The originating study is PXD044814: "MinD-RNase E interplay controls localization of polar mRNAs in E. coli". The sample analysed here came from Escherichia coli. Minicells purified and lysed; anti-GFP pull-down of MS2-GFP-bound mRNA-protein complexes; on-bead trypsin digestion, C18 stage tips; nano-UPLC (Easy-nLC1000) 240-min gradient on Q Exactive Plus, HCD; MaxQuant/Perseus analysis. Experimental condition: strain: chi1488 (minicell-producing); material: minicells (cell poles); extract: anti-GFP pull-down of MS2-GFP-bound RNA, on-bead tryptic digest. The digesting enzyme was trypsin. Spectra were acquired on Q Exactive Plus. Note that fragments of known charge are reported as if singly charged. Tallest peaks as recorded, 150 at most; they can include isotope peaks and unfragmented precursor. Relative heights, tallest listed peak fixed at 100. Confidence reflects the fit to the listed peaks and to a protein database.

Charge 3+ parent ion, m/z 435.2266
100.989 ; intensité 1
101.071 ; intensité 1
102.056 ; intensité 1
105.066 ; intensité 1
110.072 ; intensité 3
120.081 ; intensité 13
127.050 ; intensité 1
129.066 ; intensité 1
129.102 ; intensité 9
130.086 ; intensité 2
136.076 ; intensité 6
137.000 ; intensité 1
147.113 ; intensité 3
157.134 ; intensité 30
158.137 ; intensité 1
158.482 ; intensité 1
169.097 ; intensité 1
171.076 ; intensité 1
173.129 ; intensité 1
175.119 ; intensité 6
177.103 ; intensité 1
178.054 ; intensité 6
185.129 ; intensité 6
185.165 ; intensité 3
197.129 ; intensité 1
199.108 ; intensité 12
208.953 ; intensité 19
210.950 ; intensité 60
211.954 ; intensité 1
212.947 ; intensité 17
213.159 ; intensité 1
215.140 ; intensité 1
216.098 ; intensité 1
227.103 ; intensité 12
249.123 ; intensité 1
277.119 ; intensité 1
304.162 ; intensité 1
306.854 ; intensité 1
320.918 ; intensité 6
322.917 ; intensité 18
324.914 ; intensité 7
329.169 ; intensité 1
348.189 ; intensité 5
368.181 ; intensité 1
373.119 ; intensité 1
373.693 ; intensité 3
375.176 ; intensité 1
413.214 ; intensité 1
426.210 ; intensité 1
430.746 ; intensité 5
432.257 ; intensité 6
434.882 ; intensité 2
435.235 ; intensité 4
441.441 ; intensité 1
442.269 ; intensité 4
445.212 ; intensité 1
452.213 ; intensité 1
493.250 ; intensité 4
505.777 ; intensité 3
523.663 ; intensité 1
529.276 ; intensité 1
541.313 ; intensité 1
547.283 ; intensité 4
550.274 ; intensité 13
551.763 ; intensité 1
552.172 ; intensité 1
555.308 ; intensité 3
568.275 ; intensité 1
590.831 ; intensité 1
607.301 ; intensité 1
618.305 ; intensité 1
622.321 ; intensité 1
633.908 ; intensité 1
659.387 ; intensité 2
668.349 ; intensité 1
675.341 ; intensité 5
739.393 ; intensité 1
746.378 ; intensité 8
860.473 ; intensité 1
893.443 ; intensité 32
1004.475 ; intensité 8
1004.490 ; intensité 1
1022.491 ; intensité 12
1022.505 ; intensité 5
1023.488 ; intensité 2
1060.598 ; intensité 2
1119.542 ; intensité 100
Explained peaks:
  175.119 y1+ +R
  304.162 y2+ +E
  432.257 y3+ +K
  547.283 y4+ +D
  675.341 y5+ +Q
  746.378 y6+ +A
  373.693 y6++
  893.443 y7+ +F
  1022.491 y8+ +E
  1119.542 y9+ +P
  185.129 b2+ +AL
  529.276 y4-H2O+
  329.169 y5-H2O++
  1004.475 y8-H2O+
  551.763 y9-NH3++
  157.134 a2+
  199.108 internal-PE-CO
  227.103 internal-PE
  249.123 internal-EF-CO
  277.119 internal-EF
  445.212 internal-PEFA
  101.071 imm(Q)
  102.056 imm(E)
  120.081 imm(F)
  158.137 a2+ isotope
  1023.488 y8+ isotope
Sequences that fit:
- ALPEFAQDKER [99%]
PTMs: none | Monoisotopic mass: 1302.6568 Da | Intensity explained: 53% | Bond coverage: 9 of 10 | Protein match: Dipeptide transport ATP-binding protein DppD (dppD, P0AAG1) | Location: 256-266